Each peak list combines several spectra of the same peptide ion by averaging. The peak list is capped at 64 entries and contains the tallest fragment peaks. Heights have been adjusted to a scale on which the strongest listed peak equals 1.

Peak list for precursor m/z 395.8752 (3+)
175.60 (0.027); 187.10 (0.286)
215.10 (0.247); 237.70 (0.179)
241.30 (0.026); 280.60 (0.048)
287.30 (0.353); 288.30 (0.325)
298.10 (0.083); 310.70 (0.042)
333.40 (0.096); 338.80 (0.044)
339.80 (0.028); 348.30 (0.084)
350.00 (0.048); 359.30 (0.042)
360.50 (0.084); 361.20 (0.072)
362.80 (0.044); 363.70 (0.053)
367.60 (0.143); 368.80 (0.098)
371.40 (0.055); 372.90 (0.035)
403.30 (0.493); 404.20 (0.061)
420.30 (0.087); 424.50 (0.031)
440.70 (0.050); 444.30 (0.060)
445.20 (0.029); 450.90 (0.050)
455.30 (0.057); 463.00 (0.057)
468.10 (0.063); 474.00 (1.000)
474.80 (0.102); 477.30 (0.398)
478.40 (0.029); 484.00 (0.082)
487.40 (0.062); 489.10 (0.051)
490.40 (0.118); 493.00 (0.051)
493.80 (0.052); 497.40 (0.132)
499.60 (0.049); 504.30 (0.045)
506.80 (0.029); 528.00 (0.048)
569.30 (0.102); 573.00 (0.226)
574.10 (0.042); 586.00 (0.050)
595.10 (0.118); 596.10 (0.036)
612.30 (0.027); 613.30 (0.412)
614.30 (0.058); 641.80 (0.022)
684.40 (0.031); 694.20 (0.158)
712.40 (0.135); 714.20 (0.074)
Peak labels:
ion	m/z
y3	403.30
y4	474.00
y4^2	237.70
y5^2	287.30
b2	215.10
b6	613.30
b7	712.40
y9-H2O^2	477.30
b6-H2O^2	298.10
b10-H2O^2	497.40
a2	187.10
y3 M+1	404.20
b6 M+1	614.30
ID: DVATPEVADIR (firm)
Matched intensity: 52%; Bonds covered: 4 of 10; Source protein: Proline--tRNA ligase (proS, P16659); Location: 378-388; Taxon: Escherichia coli; Order taken from the database: D1-V2, A3-E6, D9-R11

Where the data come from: Organism: Escherichia coli. Fragmentation: CID. Fragment tolerance: 0.5 m/z.